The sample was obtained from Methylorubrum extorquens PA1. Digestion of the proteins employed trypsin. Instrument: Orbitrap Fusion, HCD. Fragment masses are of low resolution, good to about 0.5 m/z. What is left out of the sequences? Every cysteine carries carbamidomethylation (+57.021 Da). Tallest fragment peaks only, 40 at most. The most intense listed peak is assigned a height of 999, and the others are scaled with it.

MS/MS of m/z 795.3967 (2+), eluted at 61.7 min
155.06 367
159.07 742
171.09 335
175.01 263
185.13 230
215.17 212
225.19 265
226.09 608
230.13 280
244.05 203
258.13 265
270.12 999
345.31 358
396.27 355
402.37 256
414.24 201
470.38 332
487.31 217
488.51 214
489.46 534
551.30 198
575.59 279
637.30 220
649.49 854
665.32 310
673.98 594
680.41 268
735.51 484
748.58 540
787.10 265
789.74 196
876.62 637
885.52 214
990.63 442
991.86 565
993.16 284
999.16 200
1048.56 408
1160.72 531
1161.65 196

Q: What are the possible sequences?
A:
#1 ATAWGLNQVCGSGLR	high

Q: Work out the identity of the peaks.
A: immonium W at 159.07 | y3 at 345.31 | a4 at 402.37 | b5 at 487.31 | y5 at 489.46 | y6 at 649.49 | y12^2+ at 673.98 | y7 at 748.58 | y8 at 876.62 | y9 at 990.63 | y11 at 1160.72 | y11 isotope at 1161.65

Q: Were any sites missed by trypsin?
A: The peptide contains none.

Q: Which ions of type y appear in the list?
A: y3, y5, y6, y7, y8, y9, y11 and y12.

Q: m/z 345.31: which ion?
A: The peak at m/z 345.31 is y3: the last 3 residues (GLR), charge 1+.